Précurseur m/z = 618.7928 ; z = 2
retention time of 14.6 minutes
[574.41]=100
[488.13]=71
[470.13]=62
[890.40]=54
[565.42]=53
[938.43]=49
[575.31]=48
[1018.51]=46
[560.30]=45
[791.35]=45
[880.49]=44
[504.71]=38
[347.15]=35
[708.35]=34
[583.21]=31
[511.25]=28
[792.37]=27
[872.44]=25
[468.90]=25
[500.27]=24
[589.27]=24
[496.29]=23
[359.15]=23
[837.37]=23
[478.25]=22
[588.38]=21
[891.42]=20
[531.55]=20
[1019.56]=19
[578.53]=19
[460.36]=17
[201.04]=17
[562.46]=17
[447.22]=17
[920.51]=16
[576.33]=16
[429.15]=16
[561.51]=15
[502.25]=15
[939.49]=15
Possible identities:
1. VGAATETEMKEA [near certain, 99%]
Chemical formula: C50H85N13O21S; Calculated mass: 1235.5704 Da; Explained intensity: 49%; Bond coverage: 7 of 11; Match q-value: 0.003; Precursor neutral mass: 1235.571 Da; Cleavage: one end was not made by the enzyme; Order not fixed by the main ion series: V1-A4, T7-E8
Fragment ions:
- y2-H2O, 201.04
- y3, 347.15
- y8++, 470.13
- y4, 478.25
- y9-H2O++, 496.29
- b6-H2O, 511.25
- b11++, 574.41
- y5-H2O, 589.27
- y6, 708.35
- y7, 837.37
- b9-H2O, 872.44
- b9, 890.40
- b9 M+1, 891.42
- y8-H2O, 920.51
- y8, 938.43
- y8 M+1, 939.49
- b10, 1018.51
- b10 M+1, 1019.56

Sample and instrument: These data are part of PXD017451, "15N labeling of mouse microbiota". Experimental condition: organism: Mus musculus gut microbiota; material: stool; treatment: 15N-labelled diet; mixture: labelled sample plus unlabelled day 0 reference. The protease used was trypsin. Instrument: LTQ Orbitrap Elite; fragmentation: CID. Expect fragment mass errors of up to 0.5 m/z.